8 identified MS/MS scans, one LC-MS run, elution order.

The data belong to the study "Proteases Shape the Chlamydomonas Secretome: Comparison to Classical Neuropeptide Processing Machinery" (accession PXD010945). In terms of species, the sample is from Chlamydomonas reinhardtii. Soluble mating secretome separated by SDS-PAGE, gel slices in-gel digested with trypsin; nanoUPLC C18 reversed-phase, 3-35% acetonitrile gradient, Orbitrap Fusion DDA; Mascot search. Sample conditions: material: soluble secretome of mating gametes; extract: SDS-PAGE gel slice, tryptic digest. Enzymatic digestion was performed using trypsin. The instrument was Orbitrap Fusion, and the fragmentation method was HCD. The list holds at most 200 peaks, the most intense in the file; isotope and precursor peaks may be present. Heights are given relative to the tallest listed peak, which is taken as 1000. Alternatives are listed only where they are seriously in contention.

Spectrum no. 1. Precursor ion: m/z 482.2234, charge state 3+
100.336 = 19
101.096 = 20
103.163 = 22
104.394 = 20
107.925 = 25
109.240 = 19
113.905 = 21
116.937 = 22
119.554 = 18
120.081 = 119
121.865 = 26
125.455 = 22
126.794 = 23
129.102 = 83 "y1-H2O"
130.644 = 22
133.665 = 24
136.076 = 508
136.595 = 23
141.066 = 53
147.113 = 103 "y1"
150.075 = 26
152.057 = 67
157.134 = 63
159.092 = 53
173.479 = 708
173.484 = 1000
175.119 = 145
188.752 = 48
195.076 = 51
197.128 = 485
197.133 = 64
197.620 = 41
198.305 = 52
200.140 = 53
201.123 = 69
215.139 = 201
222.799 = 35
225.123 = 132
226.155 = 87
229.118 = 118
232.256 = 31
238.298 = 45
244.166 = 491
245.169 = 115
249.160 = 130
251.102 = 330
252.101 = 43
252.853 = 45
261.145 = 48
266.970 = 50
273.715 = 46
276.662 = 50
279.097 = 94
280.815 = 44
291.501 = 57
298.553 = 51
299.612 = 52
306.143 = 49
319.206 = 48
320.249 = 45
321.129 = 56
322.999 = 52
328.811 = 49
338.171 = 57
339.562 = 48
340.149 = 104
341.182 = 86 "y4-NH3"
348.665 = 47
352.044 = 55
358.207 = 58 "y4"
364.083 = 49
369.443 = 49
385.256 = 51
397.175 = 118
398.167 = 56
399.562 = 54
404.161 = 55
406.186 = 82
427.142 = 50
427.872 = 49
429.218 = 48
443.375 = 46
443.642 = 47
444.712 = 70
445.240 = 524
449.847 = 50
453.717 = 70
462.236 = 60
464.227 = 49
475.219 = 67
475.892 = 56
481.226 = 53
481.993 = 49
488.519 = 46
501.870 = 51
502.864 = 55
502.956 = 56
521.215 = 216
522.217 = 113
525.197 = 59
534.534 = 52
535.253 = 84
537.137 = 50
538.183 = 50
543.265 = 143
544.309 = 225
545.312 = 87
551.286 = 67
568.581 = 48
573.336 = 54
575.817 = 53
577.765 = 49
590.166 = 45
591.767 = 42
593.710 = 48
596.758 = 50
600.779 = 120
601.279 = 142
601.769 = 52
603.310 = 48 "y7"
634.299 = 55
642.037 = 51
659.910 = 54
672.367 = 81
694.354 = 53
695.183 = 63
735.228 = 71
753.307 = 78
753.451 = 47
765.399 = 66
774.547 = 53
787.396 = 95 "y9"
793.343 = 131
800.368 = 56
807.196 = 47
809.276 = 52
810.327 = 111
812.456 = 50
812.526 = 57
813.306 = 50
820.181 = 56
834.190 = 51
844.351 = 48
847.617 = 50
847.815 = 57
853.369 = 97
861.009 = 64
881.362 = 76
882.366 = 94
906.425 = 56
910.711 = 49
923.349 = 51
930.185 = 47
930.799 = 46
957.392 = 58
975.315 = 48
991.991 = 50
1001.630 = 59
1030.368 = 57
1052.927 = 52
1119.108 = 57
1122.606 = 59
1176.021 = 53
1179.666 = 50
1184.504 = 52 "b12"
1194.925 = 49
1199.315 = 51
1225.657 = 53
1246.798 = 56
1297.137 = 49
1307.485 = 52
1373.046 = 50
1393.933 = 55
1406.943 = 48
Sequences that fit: {"(+42.01)-ASEEQAPSSGTPGGK": 0.90}
Calculated monoisotopic mass: 1443.6478 Da
Intensity explained: 4%

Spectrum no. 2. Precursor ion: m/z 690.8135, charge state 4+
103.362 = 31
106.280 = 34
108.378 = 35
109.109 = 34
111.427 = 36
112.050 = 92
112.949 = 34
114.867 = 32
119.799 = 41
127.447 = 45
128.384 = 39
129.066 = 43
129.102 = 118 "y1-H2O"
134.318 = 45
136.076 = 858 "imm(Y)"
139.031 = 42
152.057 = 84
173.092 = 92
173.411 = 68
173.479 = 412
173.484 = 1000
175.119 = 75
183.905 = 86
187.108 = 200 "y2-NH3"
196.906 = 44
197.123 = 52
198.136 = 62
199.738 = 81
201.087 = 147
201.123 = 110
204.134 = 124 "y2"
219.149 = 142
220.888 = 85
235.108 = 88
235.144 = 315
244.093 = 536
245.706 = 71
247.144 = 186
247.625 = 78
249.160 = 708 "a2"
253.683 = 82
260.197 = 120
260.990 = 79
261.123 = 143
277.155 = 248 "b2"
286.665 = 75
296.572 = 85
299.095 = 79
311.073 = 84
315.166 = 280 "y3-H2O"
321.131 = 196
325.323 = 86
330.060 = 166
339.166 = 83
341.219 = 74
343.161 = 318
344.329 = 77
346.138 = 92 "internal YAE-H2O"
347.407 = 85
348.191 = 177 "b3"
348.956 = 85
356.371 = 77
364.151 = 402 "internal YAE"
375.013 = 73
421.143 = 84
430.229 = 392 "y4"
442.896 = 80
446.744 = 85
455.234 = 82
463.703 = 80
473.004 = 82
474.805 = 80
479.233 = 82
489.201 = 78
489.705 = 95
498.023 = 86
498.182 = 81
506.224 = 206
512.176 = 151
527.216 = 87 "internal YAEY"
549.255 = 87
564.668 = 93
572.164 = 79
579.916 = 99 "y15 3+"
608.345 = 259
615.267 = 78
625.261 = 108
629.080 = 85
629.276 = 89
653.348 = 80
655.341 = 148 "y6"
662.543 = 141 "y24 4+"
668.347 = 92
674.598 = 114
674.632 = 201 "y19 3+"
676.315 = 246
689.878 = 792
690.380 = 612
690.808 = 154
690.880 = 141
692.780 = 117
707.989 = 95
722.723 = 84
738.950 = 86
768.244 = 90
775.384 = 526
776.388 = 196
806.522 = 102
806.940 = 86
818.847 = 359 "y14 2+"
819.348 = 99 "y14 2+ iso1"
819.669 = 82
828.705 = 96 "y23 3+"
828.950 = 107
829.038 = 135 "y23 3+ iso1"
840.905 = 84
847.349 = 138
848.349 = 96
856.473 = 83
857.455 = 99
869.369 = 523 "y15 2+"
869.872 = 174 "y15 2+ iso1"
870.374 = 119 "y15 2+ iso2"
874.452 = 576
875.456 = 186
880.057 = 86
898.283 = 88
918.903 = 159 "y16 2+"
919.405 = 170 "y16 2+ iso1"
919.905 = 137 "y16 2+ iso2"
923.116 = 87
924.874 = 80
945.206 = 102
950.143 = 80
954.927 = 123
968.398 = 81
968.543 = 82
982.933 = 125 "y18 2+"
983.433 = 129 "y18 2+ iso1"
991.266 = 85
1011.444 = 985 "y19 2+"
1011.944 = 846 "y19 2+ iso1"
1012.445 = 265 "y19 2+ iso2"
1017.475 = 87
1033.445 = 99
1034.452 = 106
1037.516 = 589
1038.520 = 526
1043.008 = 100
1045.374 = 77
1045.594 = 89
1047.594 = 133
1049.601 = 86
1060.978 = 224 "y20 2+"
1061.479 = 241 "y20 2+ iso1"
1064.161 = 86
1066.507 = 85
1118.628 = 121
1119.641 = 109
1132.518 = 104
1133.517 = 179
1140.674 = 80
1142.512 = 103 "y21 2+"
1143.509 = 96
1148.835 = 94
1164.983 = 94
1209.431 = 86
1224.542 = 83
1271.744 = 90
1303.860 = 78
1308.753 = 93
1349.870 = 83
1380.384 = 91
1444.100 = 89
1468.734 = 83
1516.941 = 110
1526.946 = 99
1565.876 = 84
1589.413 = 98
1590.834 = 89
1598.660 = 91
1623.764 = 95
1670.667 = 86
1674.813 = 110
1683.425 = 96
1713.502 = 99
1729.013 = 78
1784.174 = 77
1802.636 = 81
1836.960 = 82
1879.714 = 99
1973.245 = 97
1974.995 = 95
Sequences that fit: {"IYAEYVGGAVTC(+57.02)DAHHMTEPQPEGK": 0.99}
Calculated monoisotopic mass: 2759.2320 Da
Intensity explained: 31%
Likely co-fragmented peptide: GADVYVVDDADLK [z=2] - 129.066 is b2 | 244.093 is b3 | 260.197 is y2 | 343.161 is b4 | 506.224 is b5 | 676.315 is y6 | 775.384 is y7 | 874.452 is y8 | 1037.516 is y9

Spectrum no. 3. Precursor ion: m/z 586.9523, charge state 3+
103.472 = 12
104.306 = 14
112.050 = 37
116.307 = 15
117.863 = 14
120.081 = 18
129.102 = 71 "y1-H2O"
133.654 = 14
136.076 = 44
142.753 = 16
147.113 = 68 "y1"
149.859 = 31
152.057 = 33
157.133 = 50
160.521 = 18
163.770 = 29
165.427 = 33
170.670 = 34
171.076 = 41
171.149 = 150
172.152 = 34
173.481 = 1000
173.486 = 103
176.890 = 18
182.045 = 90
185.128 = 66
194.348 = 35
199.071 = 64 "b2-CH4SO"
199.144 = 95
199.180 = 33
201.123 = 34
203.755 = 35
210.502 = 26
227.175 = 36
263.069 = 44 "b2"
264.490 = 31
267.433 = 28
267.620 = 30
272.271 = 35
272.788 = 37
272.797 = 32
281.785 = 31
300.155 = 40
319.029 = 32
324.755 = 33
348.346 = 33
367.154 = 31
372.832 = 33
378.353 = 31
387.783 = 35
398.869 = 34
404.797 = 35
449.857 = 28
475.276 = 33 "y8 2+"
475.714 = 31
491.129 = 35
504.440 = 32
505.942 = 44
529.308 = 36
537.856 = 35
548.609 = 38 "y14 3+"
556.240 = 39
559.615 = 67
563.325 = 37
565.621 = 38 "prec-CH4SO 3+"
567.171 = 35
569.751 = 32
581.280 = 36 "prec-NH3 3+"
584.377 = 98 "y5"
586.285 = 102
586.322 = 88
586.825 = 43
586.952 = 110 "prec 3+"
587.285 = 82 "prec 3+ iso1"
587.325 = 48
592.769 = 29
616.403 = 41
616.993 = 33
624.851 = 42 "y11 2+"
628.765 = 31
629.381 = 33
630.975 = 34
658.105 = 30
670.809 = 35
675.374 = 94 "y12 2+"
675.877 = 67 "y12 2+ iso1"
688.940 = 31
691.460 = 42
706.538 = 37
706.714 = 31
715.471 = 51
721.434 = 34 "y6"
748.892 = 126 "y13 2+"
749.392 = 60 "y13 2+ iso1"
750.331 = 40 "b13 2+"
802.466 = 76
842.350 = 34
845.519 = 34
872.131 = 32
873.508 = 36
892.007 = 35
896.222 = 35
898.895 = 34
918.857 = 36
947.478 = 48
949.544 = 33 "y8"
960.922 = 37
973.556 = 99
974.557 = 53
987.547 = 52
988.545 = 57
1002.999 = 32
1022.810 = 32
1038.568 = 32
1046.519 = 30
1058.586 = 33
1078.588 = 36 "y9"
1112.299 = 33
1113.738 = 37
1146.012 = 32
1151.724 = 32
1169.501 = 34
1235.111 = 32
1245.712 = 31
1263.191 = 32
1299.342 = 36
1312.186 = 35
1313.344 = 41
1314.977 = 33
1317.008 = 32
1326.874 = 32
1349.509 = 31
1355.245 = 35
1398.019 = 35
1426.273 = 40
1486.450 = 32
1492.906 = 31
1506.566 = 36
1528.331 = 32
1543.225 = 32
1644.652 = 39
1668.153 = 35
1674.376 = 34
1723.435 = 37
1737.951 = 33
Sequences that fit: {"DM(+15.99)M(+15.99)TGLELDHPNIIK": 0.90}
Calculated monoisotopic mass: 1757.8328 Da
Intensity explained: 17%

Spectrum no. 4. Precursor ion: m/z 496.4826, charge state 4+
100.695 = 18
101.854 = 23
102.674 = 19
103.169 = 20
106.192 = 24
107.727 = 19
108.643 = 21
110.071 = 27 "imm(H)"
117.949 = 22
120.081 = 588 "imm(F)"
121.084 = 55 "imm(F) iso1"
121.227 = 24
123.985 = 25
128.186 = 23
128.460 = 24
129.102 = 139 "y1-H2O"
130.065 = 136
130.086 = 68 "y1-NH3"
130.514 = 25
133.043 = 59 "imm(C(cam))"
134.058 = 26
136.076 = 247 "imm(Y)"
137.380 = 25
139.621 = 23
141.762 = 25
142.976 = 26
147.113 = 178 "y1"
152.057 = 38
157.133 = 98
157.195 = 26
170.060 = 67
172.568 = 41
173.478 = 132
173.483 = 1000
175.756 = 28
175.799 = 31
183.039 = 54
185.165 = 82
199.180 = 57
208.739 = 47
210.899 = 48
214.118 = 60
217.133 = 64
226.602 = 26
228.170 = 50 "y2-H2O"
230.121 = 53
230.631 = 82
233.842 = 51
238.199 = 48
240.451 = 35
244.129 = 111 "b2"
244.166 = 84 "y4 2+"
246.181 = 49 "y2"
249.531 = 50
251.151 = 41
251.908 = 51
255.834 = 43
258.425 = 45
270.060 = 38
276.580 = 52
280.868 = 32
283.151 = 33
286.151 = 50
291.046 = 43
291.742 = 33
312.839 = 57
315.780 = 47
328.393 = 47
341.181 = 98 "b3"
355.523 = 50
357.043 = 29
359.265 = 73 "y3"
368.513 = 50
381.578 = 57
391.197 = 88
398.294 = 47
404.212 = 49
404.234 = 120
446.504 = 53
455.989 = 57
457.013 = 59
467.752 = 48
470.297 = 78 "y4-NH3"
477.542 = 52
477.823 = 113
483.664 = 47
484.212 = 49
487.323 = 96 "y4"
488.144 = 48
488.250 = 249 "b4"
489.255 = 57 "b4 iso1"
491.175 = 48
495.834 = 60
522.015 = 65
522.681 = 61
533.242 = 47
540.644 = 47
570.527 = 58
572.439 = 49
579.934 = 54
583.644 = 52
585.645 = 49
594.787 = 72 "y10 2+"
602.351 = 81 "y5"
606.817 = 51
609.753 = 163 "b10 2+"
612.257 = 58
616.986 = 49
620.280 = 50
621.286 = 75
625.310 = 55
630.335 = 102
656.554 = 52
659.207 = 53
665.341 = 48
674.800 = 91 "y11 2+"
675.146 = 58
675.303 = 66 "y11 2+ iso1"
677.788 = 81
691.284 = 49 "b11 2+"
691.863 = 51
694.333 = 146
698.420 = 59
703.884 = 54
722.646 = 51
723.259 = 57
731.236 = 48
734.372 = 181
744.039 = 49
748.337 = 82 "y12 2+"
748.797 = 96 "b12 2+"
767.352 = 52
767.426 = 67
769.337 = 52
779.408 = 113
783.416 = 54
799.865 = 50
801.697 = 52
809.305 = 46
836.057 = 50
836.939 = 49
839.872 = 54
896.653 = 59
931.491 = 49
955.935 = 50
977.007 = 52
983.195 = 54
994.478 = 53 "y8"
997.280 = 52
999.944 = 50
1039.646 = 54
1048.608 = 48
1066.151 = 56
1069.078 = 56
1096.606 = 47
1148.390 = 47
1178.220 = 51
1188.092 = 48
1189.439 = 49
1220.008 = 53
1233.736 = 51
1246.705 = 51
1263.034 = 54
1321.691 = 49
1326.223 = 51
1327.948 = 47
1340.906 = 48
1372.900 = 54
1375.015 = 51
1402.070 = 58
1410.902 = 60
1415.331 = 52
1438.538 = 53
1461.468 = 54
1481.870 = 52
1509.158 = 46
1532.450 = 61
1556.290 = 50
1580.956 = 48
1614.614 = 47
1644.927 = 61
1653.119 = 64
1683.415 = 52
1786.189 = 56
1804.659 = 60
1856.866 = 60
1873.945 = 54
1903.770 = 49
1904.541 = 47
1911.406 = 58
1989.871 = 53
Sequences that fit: {"KDPFFC(+57.02)GHDNYDQLVK": 0.99}
Calculated monoisotopic mass: 1981.8992 Da
Intensity explained: 24%

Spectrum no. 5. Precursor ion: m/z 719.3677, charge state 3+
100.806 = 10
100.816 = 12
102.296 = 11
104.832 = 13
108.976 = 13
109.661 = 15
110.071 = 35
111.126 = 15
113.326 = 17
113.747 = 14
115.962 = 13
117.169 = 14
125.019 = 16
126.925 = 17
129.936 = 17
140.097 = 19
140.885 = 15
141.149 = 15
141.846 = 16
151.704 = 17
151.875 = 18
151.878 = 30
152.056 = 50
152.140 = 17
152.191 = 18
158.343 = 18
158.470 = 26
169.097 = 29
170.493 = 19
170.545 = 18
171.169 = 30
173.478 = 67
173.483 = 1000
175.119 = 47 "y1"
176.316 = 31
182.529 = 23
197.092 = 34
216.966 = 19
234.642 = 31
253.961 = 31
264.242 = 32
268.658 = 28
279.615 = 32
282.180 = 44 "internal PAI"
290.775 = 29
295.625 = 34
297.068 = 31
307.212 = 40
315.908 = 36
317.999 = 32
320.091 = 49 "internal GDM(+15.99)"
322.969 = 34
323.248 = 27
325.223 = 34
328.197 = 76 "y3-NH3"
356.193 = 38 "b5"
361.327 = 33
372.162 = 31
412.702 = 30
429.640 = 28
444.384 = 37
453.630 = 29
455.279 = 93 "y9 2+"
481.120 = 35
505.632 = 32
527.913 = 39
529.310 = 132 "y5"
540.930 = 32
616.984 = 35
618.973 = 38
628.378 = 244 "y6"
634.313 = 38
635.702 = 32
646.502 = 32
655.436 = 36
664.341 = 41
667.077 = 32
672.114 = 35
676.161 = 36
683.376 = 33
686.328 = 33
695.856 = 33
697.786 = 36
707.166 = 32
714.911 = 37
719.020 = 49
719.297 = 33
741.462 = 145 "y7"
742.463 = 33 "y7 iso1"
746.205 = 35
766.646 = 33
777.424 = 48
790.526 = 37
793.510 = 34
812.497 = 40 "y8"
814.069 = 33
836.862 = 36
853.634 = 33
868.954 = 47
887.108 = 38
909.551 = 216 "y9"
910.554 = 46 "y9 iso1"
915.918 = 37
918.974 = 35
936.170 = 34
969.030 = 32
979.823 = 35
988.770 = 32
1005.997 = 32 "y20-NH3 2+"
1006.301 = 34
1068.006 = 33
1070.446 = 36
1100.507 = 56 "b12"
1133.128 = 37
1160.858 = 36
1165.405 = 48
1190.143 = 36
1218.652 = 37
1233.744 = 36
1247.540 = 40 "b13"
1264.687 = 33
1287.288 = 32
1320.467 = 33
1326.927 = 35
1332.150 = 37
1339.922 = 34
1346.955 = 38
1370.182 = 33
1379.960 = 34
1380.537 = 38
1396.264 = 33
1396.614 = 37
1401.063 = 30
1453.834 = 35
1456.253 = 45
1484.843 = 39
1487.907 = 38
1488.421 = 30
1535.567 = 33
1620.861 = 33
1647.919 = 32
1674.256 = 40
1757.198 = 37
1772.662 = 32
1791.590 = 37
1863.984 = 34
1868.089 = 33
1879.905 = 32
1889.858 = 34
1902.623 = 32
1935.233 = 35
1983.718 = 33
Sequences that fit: {"GAAGVLEC(+57.02)VAGDM(+15.99)PAIVSPAVR": 0.90}
Calculated monoisotopic mass: 2155.0766 Da
Intensity explained: 20%

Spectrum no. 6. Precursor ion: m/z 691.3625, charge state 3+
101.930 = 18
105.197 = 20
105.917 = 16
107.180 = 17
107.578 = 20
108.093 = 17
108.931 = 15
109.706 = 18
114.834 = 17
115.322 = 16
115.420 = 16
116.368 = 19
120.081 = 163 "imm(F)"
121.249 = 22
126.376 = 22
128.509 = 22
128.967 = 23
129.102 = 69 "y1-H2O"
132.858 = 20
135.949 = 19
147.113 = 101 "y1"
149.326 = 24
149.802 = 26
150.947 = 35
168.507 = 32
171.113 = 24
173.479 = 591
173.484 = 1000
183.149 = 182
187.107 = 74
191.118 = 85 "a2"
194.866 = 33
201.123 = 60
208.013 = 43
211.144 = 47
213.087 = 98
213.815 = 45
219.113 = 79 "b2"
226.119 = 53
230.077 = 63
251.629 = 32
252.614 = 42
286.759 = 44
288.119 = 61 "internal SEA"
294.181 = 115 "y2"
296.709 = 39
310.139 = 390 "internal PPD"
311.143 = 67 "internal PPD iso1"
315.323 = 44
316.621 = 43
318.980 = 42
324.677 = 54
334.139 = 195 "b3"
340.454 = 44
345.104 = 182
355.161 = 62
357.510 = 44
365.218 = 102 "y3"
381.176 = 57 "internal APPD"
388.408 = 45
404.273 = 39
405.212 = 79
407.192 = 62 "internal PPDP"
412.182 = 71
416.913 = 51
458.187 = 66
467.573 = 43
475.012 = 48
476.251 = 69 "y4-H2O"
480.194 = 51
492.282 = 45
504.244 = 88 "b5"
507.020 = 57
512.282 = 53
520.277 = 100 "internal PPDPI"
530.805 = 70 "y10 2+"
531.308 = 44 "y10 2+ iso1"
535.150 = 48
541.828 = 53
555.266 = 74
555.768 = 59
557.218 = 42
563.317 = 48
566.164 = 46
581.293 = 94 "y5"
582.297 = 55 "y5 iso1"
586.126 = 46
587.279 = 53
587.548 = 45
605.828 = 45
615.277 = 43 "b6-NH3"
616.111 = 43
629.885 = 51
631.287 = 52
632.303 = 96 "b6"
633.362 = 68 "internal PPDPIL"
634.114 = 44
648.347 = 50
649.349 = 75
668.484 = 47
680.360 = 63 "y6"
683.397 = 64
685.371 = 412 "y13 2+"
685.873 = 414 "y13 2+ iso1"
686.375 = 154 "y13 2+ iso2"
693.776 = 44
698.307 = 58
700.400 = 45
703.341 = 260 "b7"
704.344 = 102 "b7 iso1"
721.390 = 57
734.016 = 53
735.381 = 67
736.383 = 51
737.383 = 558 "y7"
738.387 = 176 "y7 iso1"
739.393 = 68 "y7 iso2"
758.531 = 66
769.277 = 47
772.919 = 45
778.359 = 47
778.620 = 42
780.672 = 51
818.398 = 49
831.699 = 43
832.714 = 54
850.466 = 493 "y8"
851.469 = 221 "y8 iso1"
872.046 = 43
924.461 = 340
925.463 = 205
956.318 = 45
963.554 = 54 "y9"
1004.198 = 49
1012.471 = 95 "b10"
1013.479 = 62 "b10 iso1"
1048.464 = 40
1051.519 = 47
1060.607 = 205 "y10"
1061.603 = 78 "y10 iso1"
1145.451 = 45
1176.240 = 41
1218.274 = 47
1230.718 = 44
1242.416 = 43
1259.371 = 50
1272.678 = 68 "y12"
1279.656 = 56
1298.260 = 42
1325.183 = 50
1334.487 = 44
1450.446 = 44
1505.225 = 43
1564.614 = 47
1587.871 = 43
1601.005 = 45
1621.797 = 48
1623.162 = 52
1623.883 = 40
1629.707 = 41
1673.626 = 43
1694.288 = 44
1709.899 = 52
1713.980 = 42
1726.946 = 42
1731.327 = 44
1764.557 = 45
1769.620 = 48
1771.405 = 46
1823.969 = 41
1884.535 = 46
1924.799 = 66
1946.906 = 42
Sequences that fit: {"FADVAQAPPDPILGVSEAFK": 0.99}
Calculated monoisotopic mass: 2071.0626 Da
Intensity explained: 41%

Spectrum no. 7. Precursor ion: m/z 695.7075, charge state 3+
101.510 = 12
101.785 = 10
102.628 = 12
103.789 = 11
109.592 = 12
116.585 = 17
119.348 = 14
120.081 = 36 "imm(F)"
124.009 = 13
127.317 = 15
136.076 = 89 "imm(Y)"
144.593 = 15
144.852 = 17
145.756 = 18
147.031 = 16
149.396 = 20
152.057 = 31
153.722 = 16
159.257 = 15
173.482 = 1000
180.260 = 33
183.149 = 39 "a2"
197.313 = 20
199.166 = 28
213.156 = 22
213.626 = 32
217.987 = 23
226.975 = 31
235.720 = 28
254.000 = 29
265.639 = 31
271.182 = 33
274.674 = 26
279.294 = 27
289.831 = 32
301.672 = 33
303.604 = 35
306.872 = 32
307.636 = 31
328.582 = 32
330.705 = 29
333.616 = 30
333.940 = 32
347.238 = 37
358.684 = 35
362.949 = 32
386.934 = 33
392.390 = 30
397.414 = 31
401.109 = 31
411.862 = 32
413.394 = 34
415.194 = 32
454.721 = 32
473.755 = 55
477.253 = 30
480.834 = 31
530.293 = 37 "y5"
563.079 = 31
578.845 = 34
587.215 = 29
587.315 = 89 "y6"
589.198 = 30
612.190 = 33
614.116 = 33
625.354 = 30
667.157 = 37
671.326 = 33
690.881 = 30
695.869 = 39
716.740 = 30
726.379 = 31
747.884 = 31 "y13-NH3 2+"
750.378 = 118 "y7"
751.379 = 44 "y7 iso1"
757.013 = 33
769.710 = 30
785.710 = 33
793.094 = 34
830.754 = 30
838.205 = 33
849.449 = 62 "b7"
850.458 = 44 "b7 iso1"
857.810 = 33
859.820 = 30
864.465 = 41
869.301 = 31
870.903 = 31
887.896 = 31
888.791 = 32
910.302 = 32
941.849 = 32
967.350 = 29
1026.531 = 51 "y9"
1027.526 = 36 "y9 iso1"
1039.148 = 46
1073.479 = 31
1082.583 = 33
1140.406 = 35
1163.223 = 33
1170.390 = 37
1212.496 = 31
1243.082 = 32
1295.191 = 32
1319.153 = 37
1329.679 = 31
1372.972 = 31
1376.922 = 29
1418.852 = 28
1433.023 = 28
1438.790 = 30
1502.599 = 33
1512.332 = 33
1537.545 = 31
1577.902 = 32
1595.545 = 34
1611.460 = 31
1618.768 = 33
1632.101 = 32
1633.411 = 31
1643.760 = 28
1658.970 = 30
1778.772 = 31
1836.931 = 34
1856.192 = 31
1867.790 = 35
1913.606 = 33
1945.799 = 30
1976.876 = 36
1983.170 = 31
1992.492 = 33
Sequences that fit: {"LPYTVFQPLYIYGPNTAK": 0.90}
Calculated monoisotopic mass: 2084.0983 Da
Intensity explained: 13%

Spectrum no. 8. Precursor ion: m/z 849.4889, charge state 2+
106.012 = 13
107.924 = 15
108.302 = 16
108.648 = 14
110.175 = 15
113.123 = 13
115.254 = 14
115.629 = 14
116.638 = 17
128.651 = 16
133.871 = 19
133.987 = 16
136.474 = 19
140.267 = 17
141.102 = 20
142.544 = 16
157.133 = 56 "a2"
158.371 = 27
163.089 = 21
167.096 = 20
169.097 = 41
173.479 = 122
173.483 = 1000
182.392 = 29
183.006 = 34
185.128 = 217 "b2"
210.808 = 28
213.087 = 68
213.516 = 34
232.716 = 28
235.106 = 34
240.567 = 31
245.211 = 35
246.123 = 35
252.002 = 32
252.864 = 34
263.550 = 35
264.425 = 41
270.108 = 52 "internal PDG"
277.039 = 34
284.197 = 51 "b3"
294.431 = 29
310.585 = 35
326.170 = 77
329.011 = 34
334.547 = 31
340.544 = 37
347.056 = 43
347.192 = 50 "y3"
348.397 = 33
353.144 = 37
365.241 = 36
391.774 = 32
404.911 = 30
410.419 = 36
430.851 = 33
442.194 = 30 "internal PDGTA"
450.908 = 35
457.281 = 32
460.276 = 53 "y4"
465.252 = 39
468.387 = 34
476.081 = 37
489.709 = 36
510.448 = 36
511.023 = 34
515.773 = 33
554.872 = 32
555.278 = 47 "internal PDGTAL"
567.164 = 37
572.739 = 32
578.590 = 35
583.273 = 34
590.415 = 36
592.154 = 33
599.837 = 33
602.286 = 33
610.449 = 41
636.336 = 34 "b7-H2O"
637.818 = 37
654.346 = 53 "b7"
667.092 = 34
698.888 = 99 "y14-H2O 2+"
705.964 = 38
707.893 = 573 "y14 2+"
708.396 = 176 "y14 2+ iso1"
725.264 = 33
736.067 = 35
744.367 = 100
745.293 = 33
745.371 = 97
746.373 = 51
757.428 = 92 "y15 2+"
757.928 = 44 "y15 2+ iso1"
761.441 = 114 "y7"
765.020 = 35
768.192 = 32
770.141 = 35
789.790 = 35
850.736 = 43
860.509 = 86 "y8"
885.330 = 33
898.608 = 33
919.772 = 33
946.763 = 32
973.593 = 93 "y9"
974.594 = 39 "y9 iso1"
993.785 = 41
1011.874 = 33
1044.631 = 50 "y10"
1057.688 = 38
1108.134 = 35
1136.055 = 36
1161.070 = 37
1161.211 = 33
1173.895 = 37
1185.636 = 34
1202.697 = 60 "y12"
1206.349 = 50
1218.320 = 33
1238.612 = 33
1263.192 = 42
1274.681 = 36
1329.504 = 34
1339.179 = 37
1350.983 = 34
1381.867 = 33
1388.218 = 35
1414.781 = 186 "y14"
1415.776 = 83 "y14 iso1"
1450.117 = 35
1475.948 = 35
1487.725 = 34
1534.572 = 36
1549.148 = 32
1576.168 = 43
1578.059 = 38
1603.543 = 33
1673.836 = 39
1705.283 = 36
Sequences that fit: {"LAVPDGTALVSTLLAEK": 0.99}
Calculated monoisotopic mass: 1696.9611 Da
Intensity explained: 32%